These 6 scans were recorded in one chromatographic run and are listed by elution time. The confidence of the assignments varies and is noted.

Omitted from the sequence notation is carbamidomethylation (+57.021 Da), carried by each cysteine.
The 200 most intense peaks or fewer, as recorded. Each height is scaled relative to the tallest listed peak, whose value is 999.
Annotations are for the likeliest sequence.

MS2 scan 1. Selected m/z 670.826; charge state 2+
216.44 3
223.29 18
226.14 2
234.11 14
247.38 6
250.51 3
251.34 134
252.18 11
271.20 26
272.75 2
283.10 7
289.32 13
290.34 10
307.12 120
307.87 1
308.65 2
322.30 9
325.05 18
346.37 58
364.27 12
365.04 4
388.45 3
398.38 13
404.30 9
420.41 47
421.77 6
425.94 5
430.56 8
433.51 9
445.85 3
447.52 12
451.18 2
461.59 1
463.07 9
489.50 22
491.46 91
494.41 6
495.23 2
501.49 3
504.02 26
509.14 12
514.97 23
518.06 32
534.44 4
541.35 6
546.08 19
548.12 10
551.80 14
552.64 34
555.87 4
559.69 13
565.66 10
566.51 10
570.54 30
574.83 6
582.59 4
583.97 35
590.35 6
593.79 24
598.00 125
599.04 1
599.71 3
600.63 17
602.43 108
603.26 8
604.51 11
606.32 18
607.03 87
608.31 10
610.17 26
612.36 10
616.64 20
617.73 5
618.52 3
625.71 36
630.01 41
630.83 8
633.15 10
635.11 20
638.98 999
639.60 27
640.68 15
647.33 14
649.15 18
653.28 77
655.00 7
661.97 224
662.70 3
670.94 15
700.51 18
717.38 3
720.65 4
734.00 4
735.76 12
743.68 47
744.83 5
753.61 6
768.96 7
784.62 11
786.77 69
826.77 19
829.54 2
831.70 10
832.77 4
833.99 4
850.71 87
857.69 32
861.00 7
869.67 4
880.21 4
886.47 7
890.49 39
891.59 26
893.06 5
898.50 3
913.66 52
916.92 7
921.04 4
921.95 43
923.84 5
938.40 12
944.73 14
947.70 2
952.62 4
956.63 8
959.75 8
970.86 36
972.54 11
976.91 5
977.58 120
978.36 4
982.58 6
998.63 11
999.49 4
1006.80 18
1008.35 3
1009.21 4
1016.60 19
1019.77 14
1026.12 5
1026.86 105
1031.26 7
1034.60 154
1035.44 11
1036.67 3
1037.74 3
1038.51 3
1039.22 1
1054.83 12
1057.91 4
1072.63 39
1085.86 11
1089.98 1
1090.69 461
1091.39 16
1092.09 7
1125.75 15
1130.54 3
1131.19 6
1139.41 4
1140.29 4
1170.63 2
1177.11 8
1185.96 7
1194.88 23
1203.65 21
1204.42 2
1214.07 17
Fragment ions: y2 +CK 307.12, y3 +I 420.41, y4 +A 491.46, y6 +HD 743.68, y7 +M[Oxidation] 890.49, y8 +S 977.58, y8 2+ 489.50, y9 +L 1090.69, y10 +L 1203.65, y10 2+ 602.43, b2 +HL 251.34, b7 850.71, b9 +AI 1034.60, b10 +C 1194.88, b10 2+ 598.00, y9-H2O 1072.63, b3-H2O 346.37, a5 570.54, p-H2O 2+ 661.97, y6 isotope 744.83, y7 isotope 891.59, b9 isotope 1035.44
First choice: HLLSM[Oxidation]HDAICK - 99%
Modifications: oxidation on M5; Chemical formula: C56H93N17O17S2; Calculated mass: 1339.6377 Da; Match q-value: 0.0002; Precursor neutral mass: 1339.637 Da

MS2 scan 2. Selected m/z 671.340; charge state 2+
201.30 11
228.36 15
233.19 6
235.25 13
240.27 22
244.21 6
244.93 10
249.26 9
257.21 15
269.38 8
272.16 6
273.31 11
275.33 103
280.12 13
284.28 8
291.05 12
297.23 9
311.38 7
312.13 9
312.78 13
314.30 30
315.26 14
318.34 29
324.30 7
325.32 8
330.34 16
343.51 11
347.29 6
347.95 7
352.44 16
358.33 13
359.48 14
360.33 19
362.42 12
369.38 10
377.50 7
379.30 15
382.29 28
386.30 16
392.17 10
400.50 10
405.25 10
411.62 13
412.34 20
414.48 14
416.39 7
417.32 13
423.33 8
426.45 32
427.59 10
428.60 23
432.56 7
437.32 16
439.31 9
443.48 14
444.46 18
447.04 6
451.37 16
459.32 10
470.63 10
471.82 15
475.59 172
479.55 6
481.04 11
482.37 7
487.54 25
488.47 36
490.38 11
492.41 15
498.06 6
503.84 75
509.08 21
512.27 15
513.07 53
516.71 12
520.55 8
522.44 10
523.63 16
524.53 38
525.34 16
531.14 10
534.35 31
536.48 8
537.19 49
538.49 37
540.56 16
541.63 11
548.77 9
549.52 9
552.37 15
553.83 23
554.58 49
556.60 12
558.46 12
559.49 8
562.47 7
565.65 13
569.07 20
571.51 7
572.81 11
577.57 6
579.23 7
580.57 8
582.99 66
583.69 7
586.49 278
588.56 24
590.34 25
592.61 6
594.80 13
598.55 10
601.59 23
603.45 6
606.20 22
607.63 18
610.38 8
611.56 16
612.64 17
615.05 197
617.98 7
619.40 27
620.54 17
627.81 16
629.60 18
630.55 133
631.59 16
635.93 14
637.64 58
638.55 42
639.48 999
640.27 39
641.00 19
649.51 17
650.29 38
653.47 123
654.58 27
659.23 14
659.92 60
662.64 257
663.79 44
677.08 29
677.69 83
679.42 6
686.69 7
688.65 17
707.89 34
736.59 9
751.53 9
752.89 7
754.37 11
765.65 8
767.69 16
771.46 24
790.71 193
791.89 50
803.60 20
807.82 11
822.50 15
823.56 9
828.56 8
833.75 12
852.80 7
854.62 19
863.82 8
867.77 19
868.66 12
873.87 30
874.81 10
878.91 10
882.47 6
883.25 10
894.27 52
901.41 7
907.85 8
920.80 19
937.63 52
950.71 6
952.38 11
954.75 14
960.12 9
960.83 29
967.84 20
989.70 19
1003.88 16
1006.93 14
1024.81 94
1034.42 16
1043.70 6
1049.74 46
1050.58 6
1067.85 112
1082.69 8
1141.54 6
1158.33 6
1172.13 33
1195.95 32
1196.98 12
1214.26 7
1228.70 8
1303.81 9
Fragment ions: y2 +KK 275.33, y4 +AE 475.59, y6 +SD 677.69, y7 +I 790.71, y8 +M[Oxidation] 937.63, y9 +S 1024.81, y9 2+ 513.07, y10 2+ +F 586.49, y11 2+ +G 615.05, b3 +IGF 318.34, b10 1067.85, b11 +K 1195.95, b10-H2O 1049.74, a5 524.53, a6 637.64, p-H2O 2+ 662.64, y7 isotope 791.89, b10-H2O isotope 1050.58, b11 isotope 1196.98
First choice: IGFSM[Oxidation]ISDAEKK - 99%
Modifications: oxidation on M5; Chemical formula: C58H96N14O20S; Calculated mass: 1340.6646 Da; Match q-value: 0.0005; Precursor neutral mass: 1340.665 Da

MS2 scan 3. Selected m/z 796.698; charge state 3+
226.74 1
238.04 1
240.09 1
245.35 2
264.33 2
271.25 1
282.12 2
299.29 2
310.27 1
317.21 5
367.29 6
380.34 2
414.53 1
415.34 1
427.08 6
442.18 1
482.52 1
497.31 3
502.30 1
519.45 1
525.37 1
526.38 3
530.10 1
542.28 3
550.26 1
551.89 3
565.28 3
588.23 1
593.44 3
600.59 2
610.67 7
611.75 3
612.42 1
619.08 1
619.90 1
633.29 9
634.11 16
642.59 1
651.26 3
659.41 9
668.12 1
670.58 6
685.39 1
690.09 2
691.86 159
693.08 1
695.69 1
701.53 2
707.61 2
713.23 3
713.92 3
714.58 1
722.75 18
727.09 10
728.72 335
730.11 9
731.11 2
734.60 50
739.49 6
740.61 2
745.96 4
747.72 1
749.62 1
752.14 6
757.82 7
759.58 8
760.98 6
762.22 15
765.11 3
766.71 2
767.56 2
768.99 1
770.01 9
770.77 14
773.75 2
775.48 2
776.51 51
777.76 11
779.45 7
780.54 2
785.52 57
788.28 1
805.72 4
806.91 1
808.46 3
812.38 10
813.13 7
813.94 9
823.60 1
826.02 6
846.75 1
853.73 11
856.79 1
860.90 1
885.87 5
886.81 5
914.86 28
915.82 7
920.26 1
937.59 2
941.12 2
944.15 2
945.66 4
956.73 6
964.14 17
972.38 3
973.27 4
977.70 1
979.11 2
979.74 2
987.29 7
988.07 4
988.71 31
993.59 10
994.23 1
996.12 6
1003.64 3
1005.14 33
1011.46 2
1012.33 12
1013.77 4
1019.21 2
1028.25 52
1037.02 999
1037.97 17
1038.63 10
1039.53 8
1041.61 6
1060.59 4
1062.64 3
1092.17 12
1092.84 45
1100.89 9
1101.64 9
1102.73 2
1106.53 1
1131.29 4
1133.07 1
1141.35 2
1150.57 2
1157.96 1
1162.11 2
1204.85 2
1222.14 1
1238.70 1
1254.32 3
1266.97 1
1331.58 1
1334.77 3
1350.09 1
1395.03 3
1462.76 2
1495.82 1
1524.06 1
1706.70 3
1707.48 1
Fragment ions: y16 2+ 914.86
First choice: TSQPFGM[Oxidation]TAGEHFELKEDGYK - 60%
Precursor neutral mass: 2387.072 Da

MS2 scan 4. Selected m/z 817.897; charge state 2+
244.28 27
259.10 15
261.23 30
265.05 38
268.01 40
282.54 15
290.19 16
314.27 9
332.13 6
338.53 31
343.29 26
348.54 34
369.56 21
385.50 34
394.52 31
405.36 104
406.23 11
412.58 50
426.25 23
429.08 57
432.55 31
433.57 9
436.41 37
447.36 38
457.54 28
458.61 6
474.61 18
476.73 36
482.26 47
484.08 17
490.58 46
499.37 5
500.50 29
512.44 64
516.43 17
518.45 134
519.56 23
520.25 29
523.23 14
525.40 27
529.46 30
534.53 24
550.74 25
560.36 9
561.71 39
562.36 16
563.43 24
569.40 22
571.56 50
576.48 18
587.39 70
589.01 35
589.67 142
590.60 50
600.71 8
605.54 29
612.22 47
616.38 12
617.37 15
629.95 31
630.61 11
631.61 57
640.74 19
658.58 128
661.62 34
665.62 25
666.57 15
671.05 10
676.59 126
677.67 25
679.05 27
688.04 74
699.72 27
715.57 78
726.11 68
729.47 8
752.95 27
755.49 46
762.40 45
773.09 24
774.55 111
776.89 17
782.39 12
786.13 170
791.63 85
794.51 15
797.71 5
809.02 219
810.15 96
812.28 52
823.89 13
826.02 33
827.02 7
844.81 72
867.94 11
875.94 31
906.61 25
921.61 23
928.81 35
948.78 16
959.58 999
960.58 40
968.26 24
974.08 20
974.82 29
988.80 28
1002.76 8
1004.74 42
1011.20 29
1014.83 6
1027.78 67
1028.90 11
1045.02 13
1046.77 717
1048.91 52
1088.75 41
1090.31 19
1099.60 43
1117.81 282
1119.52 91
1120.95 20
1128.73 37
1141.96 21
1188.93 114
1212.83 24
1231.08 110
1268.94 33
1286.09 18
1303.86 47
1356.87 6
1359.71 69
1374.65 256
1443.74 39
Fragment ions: y3 +ETR 405.36, y5 +IL 631.61, y6 +C 791.63, y8 +PA 959.58, y9 +S 1046.77, y11 +AA 1188.93, y12 +D 1303.86, y13 +A 1374.65, b2 +LM[Oxidation] 261.23, b4 +AD 447.36, b6 +AA 589.67, b7 +S 676.59, b10 +PAC 1004.74, b12 +IL 1231.08, b13 +E 1359.71, y6-NH3 774.55, b6-H2O 571.56, b7-H2O 658.58, b8-H2O 755.49, b12-H2O 1212.83, a5 490.58, b5 or y4 518.45, y10 or b11 1117.81, p-H2O 2+ 809.02, y3 isotope 406.23, b6 isotope 590.60, b7 isotope 677.67, y8 isotope 960.58
First choice: LM[Oxidation]ADAASPACILETR - 99%
Modifications: oxidation on M2; Chemical formula: C67H115N19O24S2; Calculated mass: 1633.7804 Da; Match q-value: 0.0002; Precursor neutral mass: 1633.779 Da

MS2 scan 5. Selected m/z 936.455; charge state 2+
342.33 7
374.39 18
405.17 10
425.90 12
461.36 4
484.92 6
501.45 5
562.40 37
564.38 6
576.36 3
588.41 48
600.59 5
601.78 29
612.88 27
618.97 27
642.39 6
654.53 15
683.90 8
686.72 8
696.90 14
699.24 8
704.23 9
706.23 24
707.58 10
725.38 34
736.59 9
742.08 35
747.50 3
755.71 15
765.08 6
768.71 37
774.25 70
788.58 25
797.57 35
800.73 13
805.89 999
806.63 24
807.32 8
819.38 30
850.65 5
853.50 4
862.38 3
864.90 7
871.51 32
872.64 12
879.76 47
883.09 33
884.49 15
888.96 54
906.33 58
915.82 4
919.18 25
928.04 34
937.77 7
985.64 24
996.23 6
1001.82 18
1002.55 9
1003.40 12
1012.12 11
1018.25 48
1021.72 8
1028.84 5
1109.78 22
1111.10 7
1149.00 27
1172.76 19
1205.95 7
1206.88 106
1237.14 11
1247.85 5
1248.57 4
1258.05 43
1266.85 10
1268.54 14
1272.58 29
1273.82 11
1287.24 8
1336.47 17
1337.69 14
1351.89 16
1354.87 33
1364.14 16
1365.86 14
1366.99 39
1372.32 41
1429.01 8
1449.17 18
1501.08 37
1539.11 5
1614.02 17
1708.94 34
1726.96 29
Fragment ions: y14 2+ 805.89, b7 871.51, b11 1272.58, b6-H2O 706.23, b15-NH3 1708.94, b7 isotope 872.64
First choice: DFPM[Oxidation]CGFSNTVVQILK - 90%
Modifications: oxidation on M4; Chemical formula: C83H130N20O25S2; Calculated mass: 1870.8957 Da; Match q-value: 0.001; Precursor neutral mass: 1870.895 Da

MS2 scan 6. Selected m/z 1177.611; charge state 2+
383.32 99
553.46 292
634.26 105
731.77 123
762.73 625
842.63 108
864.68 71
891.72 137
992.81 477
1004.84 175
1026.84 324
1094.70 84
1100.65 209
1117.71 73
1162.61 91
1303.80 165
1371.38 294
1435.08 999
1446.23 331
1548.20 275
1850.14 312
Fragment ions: y9 891.72, y10 +L 1004.84, y11 +I 1117.71, y14 +LM[Oxidation]G 1435.08, y15 +I 1548.20, b18 1850.14, y11-NH3 1100.65, y13-H2O 1303.80, b11-H2O 1162.61
First choice: YPSTGTEAILM[Oxidation]GILVEGTSTVAK - 90%
Modifications: oxidation on M11; Chemical formula: C103H172N24O36S; Calculated mass: 2353.2087 Da; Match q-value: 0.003; Precursor neutral mass: 2353.207 Da

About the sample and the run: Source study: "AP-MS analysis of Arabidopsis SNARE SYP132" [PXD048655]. The sample comes from Arabidopsis thaliana. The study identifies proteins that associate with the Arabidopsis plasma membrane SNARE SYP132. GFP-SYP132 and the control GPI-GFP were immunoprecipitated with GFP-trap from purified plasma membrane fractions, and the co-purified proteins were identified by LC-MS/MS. The sample: material: plasma membrane fraction, GFP-trap co-immunoprecipitate. The protease here was trypsin. Instrument and fragmentation method: LTQ Orbitrap Elite, CID. MS2 resolution: low (0.5 m/z tolerance).